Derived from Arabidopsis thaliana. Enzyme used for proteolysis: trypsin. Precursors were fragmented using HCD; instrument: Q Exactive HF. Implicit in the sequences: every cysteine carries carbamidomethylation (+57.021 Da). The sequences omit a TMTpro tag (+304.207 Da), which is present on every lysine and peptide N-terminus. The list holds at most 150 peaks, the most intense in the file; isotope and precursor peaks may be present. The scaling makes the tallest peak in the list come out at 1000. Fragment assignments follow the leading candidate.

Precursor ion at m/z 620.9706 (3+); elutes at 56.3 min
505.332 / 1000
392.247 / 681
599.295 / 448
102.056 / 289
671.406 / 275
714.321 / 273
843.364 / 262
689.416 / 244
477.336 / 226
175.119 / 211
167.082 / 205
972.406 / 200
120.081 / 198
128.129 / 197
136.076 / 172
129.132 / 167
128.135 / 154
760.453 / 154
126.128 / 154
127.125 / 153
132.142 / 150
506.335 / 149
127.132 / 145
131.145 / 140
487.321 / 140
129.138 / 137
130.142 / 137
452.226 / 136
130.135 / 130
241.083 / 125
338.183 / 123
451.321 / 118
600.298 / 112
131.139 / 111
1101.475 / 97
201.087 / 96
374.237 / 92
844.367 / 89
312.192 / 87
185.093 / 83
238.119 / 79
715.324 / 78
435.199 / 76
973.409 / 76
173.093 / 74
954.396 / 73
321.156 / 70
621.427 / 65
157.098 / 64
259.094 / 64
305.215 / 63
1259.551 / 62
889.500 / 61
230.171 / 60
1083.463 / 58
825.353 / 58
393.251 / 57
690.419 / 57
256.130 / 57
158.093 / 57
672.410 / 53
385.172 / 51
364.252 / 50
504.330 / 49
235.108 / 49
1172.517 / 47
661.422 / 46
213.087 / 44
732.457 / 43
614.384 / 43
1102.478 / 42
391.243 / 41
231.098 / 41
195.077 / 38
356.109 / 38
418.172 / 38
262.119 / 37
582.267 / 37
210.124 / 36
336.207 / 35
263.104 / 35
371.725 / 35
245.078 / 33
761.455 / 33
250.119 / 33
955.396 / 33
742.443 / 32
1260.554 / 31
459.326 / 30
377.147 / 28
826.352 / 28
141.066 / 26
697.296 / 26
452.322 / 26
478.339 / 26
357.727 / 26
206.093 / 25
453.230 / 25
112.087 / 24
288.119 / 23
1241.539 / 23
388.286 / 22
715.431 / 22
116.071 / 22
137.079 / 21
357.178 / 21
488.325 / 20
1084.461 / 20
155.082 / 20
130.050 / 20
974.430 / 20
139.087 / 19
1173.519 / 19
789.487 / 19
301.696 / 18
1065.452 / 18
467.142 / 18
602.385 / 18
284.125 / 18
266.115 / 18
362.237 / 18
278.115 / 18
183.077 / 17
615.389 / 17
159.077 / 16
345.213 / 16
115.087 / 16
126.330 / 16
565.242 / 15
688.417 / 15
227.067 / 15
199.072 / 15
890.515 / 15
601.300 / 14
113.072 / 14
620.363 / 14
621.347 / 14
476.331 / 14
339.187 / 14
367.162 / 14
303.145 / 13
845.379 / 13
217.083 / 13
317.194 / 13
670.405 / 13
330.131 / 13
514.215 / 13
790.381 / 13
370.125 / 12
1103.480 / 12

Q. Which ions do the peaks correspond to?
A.
505.332	b2
392.247	b1
599.295	y4
102.056	imm E
671.406	b4-H2O
714.321	y5
843.364	y6
689.416	b4
477.336	a2
175.119	y1
167.082	internal PS-H2O
972.406	y7
120.081	imm F
128.129	reporter ion
136.076	imm Y
129.132	reporter ion
128.135	reporter ion
760.453	b5
126.128	reporter ion
127.125	reporter ion
132.142	reporter ion
506.335	b2 isotope
127.132	reporter ion
131.145	reporter ion
487.321	b2-H2O
129.138	reporter ion
130.142	reporter ion
452.226	y3
130.135	reporter ion
241.083	internal EE-H2O
338.183	y2
600.298	y4 isotope
131.139	reporter ion
201.087	internal AE
844.367	y6 isotope
185.093	internal PS
238.119	internal PSA-H2O
715.324	y5 isotope
435.199	y3-NH3
973.409	y7 isotope
173.093	internal AE-CO
954.396	y7-H2O
321.156	y2-NH3
157.098	internal PS-CO
259.094	internal EE
305.215	cleaved tag
889.500	b6
825.353	y6-H2O
393.251	b1 isotope
690.419	b4 isotope
256.130	internal PSA
158.093	y1-NH3
672.410	b4-H2O isotope
385.172	internal PSAE
364.252	a1
235.108	internal DF-CO
661.422	a4
732.457	a5
231.098	internal EE-CO
262.119	internal FN
582.267	y4-NH3
263.104	internal DF
245.078	internal ED
761.455	b5 isotope
250.119	internal NY-CO
955.396	y7-H2O isotope
742.443	b5-H2O
377.147	internal DFN
826.352	y6-H2O isotope
141.066	internal SA-H2O
697.296	y5-NH3
478.339	a2 isotope
453.230	y3 isotope
112.087	imm R-NH3
288.119	internal SAE
137.079	imm Y isotope
488.325	b2-H2O isotope
602.385	b3
278.115	internal NY
183.077	internal AE-H2O
159.077	internal SA
227.067	internal ED-H2O
601.300	y4 2nd isotope
339.187	y2 isotope
217.083	internal ED-CO
330.131	internal AEE
514.215	internal PSAEE

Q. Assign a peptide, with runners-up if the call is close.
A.
#1 SIPSAEEEDFNYR (99%)

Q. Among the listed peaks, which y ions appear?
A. y1, y2, y3, y4, y5, y6 and y7.

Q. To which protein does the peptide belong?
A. Photosystem II stability/assembly factor HCF136, chloroplastic (HCF136, O82660), residues 134 to 146 (not unique: other genes encoding it, 3).

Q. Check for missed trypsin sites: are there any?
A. No missed sites.

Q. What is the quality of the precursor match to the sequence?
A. The mass error is +2.0 ppm, as the calculated m/z is 620.9693.